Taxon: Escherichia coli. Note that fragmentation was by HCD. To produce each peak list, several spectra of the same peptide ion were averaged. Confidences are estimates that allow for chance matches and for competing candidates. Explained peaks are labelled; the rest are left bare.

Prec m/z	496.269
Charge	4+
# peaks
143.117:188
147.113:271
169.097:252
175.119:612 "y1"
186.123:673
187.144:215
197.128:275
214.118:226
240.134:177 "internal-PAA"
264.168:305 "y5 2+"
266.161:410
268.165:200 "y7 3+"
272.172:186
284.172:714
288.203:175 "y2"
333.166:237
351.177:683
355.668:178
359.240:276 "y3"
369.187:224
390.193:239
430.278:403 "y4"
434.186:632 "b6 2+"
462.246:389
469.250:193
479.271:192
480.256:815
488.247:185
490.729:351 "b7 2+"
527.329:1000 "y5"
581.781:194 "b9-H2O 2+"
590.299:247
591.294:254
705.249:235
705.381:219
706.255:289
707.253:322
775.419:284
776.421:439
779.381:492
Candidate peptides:
1. RHFC[Carbamidomethyl]HELLSFKPAAIR 0.99
Formula: C90H140N28O21S; Calculated monoisotopic mass: 1981.0469 Da; Intensity explained: 31%; Bonds covered: 8 of 15; Protein: Hydroxyethylthiazole kinase (thiM, P76423); Protein's organism: Escherichia coli; Residues the ladder does not order: R1-E6, L8-S9, F10-K11